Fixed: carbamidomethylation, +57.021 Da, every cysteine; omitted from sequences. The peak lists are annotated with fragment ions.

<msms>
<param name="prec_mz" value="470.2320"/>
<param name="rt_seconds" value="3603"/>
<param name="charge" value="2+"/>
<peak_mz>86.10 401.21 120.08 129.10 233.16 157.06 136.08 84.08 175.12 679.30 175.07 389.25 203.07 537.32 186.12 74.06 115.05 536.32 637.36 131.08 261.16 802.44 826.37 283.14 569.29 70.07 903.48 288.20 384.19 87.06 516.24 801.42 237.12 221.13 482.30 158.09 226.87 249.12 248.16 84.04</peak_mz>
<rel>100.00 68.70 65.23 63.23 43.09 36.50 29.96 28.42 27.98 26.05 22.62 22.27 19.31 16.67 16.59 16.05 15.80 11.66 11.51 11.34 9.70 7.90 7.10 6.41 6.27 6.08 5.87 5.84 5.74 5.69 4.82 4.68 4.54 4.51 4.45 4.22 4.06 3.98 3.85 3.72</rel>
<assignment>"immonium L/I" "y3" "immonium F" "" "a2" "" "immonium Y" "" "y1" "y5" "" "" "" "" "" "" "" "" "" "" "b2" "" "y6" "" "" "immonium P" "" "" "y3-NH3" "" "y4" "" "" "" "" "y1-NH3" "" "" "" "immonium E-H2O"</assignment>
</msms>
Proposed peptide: IFYDPER
How sure: very strong
Mods: none
Molecular formula: C44H62N10O13
Monoisotopic mass: 938.4498 Da
Mass error: -0.4 ppm
Backbone bonds with an ion: 5 of 6
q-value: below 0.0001
Organism: Bacillus atrophaeus
Neutral mass: 938.449 Da
Order not shown by the fragments: P5-E6

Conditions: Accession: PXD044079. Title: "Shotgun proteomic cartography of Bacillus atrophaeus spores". Species: Bacillus atrophaeus ATCC 9372. Sample conditions: strain: ATCC 9372; material: spores; extract: SDS-PAGE single band, trypsin digest. Protease for the digest: trypsin. Mass spectrometer: Q Exactive HF.